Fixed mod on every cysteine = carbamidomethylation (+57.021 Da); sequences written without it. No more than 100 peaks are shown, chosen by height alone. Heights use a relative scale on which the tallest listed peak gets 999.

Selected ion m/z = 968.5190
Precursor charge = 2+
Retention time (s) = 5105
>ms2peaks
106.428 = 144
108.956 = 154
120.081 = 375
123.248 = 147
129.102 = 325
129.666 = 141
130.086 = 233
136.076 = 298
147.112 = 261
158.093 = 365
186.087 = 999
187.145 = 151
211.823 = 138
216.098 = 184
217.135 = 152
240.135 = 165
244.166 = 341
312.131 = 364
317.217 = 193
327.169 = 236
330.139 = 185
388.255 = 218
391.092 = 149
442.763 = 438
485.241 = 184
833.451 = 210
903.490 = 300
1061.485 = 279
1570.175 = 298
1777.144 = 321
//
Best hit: NASGVTLAFTAAEMALAGIK, 90%
Modifications: none | Molecular formula: C85H142N22O27S | Calculated mass: 1935.0135 Da | Error: +5.1 ppm | Share of listed intensity explained: 50% | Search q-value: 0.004 | Protein match: L-serine dehydratase (sdaAA, A0A0B7GSP1) | Residues: 226-245 | Observed mass: 1935.023 Da | Residues whose order the peaks leave open: N1-A2, S3-G4, V5-A11, A12-L16, G18-I19
Fragment annotation: 120.081 immonium F, 129.102 y1-H2O+, 130.086 y1-NH3+, 147.112 y1+, 158.093 a2+, 186.087 b2+, 216.098 internal ASG, 312.131 b4-H2O+, 317.217 y3+, 330.139 b4+, 388.255 y4+, 903.490 y9+

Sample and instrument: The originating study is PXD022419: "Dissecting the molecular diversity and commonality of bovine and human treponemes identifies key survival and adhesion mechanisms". Experimental condition: material: cell pellet. Cleaved with trypsin. Note that the instrument was Q Exactive.